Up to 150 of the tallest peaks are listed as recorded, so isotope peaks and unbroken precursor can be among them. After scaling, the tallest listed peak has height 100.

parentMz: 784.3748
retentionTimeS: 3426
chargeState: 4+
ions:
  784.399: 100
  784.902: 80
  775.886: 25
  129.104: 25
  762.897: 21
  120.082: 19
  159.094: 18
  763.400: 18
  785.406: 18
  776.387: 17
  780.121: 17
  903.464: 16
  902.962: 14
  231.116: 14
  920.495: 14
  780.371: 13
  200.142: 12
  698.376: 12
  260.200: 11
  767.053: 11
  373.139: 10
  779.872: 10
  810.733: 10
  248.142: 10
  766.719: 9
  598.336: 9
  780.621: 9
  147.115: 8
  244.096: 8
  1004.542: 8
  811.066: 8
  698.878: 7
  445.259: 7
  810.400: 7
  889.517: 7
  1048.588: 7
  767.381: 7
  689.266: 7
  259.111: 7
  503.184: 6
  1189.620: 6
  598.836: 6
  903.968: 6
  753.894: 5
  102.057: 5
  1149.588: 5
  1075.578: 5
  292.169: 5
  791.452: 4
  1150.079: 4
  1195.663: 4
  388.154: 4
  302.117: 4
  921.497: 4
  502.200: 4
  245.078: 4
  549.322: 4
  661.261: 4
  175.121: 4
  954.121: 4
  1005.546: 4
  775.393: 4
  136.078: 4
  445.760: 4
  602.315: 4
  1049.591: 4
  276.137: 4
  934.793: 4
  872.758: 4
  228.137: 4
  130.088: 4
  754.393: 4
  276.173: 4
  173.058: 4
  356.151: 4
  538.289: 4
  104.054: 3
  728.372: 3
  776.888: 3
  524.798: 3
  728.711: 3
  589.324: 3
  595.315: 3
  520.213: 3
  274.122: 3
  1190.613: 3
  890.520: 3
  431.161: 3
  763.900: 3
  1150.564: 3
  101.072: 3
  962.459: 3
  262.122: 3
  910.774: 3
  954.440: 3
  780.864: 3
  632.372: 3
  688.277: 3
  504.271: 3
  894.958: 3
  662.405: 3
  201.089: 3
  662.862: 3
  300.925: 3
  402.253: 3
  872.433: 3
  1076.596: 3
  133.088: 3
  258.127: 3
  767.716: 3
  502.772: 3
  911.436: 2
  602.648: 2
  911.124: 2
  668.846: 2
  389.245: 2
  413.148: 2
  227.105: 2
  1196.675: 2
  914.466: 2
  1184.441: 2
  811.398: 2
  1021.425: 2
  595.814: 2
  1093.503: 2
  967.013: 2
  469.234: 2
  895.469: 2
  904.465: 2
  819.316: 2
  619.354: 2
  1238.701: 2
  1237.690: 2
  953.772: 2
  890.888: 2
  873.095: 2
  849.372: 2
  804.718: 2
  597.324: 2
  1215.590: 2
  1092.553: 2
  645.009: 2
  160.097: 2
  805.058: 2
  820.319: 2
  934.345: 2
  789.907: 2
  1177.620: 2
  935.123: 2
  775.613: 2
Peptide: QFEDWMN[Deamidated]SYKPEELFNADGSLKDELK
Match probability: 0.65
Other possibilities: QFEDWMNSYKPEELFNADGSLKDELK at M+1 (0.30)
Either deamidation, or the instrument picked a heavier isotope.
Measured neutral mass: 3133.470 Da
Explained peaks for the first candidate: 129.104 y1-H2O, 120.082 immonium F, 159.094 immonium W, 780.121 prec-NH3++++, 903.464 y16++ isotope, 902.962 y16++, 780.371 prec-NH3++++ isotope, 260.200 y2, 767.053 y20+++ isotope, 779.872 prec-H2O++++, 810.733 y21+++ isotope, 248.142 a2, 766.719 y20+++, 780.621 prec-NH3++++ 2nd isotope, 147.115 y1, 244.096 internal ADG, 1004.542 y9, 811.066 y21+++ 2nd isotope, 445.259 y8++, 810.400 y21+++, 889.517 y8, 767.381 y20+++ 2nd isotope, 689.266 b5-NH3, 259.111 b2-NH3, 503.184 b4-NH3, 1189.620 y11, 903.968 y16++ 2nd isotope, 102.057 immonium E, 1149.588 y20++, 1075.578 y10, 292.169 internal YK, 1150.079 y20++ isotope, 388.154 b3-NH3, 302.117 internal DW, 502.200 b4-H2O, 245.078 internal ED, 1005.546 y9 isotope, 136.078 immonium Y, 445.760 y8++ isotope, 602.315 y16+++, 276.137 b2, 130.088 y1-NH3, 173.058 internal DG, 356.151 internal PEE, 538.289 y10++, 104.054 immonium M, 728.372 y19+++, 728.711 y19+++ isotope, 595.315 y11++, 520.213 b4, 274.122 internal DW-CO, 1190.613 y11 isotope, 890.520 y8 isotope, 431.161 internal EDW, 101.072 a1, 262.122 internal FN, 910.774 y23+++, 632.372 y5, 688.277 b5-H2O, 504.271 y4, 872.433 y22+++, 258.127 b2-H2O, 767.716 y20+++ 3rd isotope, 502.772 y9++, 602.648 y16+++ isotope, 668.846 y12++, 389.245 y3, 413.148 internal EDW-H2O, 227.105 internal PE, 1184.441 b9-H2O, 811.398 y21+++ 3rd isotope, 595.814 y11++ isotope, 967.013 y17++, 469.234 internal PEEL, 904.465 y16++ 3rd isotope, 819.316 b6-H2O, 953.772 y24+++, 890.888 b14-H2O++, 645.009 y17+++, 160.097 immonium W isotope, 820.319 b6-H2O isotope, 934.345 b7-H2O, 789.907 y14++

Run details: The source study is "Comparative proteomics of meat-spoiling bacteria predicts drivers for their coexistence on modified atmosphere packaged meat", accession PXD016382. Conditions of this sample: material: bacterial cells; medium: meat simulation medium; time: exponential growth phase. Protein cleavage by trypsin. Instrument used: Q Exactive HF-X. Fragmentation used: HCD.